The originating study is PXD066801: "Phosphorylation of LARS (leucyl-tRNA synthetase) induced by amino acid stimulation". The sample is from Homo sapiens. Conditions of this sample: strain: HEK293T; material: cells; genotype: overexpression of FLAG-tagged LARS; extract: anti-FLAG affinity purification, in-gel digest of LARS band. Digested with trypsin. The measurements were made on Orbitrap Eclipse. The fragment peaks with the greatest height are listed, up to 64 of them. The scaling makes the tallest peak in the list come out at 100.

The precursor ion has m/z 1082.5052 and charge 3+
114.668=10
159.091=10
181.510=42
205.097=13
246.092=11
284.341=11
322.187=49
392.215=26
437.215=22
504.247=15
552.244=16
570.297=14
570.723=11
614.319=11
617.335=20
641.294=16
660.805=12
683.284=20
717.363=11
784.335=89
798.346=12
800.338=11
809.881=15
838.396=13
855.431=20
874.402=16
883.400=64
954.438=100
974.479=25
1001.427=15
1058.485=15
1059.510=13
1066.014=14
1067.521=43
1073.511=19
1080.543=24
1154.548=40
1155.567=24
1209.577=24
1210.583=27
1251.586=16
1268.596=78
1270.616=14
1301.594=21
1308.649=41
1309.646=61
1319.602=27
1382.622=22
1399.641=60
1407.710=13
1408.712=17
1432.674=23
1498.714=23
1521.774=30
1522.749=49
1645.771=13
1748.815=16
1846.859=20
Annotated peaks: y2 +FR (322.187) | y3 +D (437.215) | y4 +D (552.244) | y5 +M (683.284) | y6 +T (784.335) | y7 +V (883.400) | y8 +A (954.438) | y9 +L (1067.521) | y10 +S (1154.548) | y11 +N (1268.596) | y12 +M (1399.641) | y13 +V (1498.714) | b4 (504.247) | b5 +I (617.335) | b8 +DLE (974.479) | b11 +DET (1319.602) | b12 +I (1432.674) | b14^2+ +DA (809.881) | b15^2+ +E (874.402) | b16 +V (1846.859) | y11-17 (1251.586) | y12-17 (1382.622) | b11-18 (1301.594) | int. MN (246.092)
Putative peptide: KM[Oxidation]DLIDLEDETIDAEVMNSLAVTMDDFR (prob. 99%)
Matched intensity: 55%
Taxon: Homo sapiens
Neutral mass: 3244.494 Da
Probable second peptide in the scan: LGEDNINVVEGNEQFISASK (2+, m/z 1082.03): y4 (392.215) | y11 (1209.577) | y12 (1308.649) | y13 (1407.710)